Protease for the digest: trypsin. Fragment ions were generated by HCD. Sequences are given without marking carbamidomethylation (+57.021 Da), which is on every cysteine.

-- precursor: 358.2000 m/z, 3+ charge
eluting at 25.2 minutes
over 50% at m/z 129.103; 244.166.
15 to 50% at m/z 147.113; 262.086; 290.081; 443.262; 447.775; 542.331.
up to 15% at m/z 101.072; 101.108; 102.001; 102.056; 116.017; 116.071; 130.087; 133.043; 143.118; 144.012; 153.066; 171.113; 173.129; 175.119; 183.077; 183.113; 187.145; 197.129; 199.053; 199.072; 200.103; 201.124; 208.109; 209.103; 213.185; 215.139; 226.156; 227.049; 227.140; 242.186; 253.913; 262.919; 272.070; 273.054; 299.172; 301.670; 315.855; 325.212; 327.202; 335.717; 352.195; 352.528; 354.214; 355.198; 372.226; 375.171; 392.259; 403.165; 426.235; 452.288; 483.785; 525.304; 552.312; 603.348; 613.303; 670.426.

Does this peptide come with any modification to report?
No, none.

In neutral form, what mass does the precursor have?
The m/z less the proton mass (1.00728), all multiplied by 3, is 1071.578 Da.

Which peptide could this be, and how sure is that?
1. CEIKVAQPK	0.99

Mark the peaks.
101.072: immonium Q, 101.108: immonium K, 102.056: immonium E, 129.103: y1-H2O, 130.087: y1-NH3, 133.043: a1, 143.118: int VA-CO, 147.113: y1, 171.113: int VA, 200.103: int AQ, 226.156: y2-H2O, 227.140: y2-NH3, 242.186: int IK, 244.166: y2, 262.086: a2, 272.070: b2-H2O, 290.081: b2, 299.172: int VAQ, 327.202: y6-NH3^2, 335.717: y6^2, 352.195: precursor-H2O^3, 352.528: precursor-NH3^3, 354.214: y3-H2O, 355.198: y3-NH3, 372.226: y3, 375.171: a3, 392.259: y7^2, 403.165: b3, 426.235: y4-NH3, 443.262: y4, 447.775: y8-H2O^2, 525.304: y5-NH3, 542.331: y5, 613.303: b5-NH3, 670.426: y6

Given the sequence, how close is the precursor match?
theoretical_mz=358.1988; error=+3.3 ppm.

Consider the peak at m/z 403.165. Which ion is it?
m/z 403.165 is due to b3, that is, the first 3 residues (CEI), charge 1+.